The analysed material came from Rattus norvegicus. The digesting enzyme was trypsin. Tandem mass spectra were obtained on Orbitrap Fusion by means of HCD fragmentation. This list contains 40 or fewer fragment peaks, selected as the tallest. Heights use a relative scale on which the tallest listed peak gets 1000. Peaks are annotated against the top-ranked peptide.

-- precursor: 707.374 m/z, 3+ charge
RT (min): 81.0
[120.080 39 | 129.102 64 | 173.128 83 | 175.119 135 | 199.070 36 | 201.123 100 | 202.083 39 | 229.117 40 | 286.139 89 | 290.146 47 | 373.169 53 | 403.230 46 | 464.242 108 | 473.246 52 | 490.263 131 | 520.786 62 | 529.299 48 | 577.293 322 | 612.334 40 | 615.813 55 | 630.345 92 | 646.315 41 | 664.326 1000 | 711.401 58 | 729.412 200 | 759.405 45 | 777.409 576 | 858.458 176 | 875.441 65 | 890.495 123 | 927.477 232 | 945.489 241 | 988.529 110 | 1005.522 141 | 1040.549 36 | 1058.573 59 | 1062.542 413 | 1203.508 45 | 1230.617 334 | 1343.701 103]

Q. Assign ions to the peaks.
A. y1 +R 175.12 | y2 +D 290.15 | y3 +I 403.23 | y4 +S 490.26 | y5 +S 577.29 | y6 +S 664.33 | y7 +L 777.41 | y8 +L 890.50 | y9 +D 1005.52 | y10 +G 1062.54 | b5 529.30 | b6 +T 630.35 | b7 +V 729.41 | b8 +E 858.46 | b9 +S 945.49 | b9 2+ 473.25 | b10 +I 1058.57 | b12 +GD 1230.62 | b12 2+ 615.81 | b13 +L 1343.70 | y6-H2O 646.32 | y7-H2O 759.41 | b6-H2O 612.33 | b7-H2O 711.40 | b9-H2O 927.48 | b9-H2O 2+ 464.24 | b10-H2O 2+ 520.79 | int. TV-CO 173.13 | int. TV 201.12 | int. VE 229.12 | int. IGD 286.14 | int. SIGD 373.17

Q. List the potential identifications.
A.
  KVETATVESIGDLLSSSIDR - 99%

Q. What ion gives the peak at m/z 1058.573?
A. That's b10 at m/z 1058.573, in other words the first 10 residues (KVETATVESI), charge 1+.

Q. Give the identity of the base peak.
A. The peak at m/z 664.326 comes from y6, that is, the last 6 residues (SSSIDR), charge 1+.

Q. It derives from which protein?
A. Isoform 2 of Inhibitor of nuclear factor kappa-B kinase-interacting protein (Ikbip, Q5EAJ6-2), residues 202 to 221 (shared; other genes: 1).

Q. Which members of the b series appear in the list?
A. b5, b6, b7, b8, b9, b10, b12 and b13.